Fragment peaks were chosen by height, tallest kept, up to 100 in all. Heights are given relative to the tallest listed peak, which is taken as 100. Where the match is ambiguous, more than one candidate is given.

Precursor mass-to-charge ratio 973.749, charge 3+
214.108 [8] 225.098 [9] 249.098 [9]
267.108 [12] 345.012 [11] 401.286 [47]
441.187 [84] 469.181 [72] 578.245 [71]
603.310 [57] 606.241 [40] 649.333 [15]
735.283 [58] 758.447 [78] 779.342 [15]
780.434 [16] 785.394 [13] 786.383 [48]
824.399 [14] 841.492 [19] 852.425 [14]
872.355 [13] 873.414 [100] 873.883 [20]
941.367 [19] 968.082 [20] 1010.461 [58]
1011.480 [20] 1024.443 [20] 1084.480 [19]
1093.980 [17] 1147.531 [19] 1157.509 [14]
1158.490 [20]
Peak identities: 649.33: y6 | 786.38: y7 | 873.41: y8 | 1010.46: y9 | 1147.53: y10 | 873.88: y17++ | 1024.44: y20++ | 1157.51: y22++ | 469.18: b4 | 606.24: b5 | 735.28: b6 | 941.37: b8-H2O | 441.19: a4 | 578.25: a5 | 225.10: internal-HS | 249.10: internal-HE-H2O | 267.11: internal-HE
Assignment: [Gln->pyro-Glu]-QGYHHEHSVDSSGHSGSHHSHTTSQGR (90%)
Modifications: cyclisation to pyroglutamate on the N-terminus
Chemical formula: C118H167N45O44
Monoisotopic mass: 2918.2214 Da
Bond coverage: 10 of 26
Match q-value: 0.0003
Organism: Homo sapiens

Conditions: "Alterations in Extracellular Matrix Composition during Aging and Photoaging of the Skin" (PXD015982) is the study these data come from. The sample comes from Homo sapiens. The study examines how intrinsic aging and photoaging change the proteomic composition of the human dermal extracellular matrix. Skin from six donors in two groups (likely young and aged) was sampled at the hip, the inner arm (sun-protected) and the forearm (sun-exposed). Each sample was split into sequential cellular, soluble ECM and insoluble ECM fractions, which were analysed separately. The sample: material: skin, inner arm (sun-protected). The enzyme used for digestion was trypsin. The data come from LTQ Orbitrap Velos.